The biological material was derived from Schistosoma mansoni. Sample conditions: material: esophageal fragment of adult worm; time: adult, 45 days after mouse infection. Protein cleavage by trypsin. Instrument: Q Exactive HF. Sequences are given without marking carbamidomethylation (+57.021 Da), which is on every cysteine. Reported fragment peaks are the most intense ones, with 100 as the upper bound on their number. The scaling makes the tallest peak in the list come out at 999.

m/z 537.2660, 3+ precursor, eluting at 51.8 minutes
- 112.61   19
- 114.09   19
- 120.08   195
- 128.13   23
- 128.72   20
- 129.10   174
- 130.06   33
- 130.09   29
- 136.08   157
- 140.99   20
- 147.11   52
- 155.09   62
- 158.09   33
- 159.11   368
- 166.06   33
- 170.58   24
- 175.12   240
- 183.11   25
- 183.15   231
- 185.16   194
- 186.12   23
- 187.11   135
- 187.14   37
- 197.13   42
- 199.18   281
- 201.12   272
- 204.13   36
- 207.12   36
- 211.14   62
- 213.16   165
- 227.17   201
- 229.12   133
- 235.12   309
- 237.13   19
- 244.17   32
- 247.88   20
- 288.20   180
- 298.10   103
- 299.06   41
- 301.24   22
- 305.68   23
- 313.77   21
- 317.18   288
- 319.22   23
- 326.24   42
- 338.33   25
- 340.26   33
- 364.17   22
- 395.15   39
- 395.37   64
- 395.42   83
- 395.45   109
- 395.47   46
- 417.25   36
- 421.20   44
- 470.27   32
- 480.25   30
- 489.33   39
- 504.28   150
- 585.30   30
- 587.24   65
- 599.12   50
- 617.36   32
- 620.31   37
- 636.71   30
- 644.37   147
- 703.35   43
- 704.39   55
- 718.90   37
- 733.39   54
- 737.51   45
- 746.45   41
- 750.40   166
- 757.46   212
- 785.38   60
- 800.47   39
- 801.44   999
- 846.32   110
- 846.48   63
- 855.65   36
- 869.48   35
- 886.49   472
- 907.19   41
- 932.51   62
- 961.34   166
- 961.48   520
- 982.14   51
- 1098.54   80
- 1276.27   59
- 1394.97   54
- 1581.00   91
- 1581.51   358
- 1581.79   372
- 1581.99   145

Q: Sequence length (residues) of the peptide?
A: Residues: 13.

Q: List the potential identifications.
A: VEWPHCPSISEIR (confident, 99%)

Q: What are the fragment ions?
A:
801.44  y7+
961.48  y8+
201.12  a2+
175.12  y1+
288.20  y2+
504.28  y4+
229.12  b2+
1098.54  y9+
704.39  y6+
395.15  internal PHC
417.25  y3+
158.09  y1-NH3+
617.36  y5+
Probably co-isolated: VILIPIDGSDHCDR/3 at m/z 537.27, with b2+ 213.16, b3+ 326.24, y4+ 587.24, y7+ 846.32, y8+ 961.34